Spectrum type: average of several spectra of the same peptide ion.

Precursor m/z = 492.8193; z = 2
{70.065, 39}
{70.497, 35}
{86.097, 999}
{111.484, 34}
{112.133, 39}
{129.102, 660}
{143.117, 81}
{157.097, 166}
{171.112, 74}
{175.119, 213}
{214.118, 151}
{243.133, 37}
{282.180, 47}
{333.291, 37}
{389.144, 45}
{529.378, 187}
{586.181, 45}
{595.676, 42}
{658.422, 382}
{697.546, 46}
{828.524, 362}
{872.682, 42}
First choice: RGLEKLLR
Probability correct: 0.99
Mods: none | Elemental formula: C43H81N15O11 | Theoretical neutral mass: 983.6240 Da | Bonds covered: 4 of 7
What each peak is:
{70.065, 39} [?]
{70.497, 35} [?]
{86.097, 999} [imm. L/I]
{111.484, 34} [?]
{112.133, 39} [?]
{129.102, 660} [?]
{143.117, 81} [GL-CO internal]
{157.097, 166} [?]
{171.112, 74} [GL internal]
{175.119, 213} [y1]
{214.118, 151} [?]
{243.133, 37} [LE internal]
{282.180, 47} [?]
{333.291, 37} [?]
{389.144, 45} [?]
{529.378, 187} [y4]
{586.181, 45} [?]
{595.676, 42} [?]
{658.422, 382} [y5]
{697.546, 46} [?]
{828.524, 362} [y7]
{872.682, 42} [?]

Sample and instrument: The sample analysed here came from Mus musculus. Precursor fragmentation: HCD.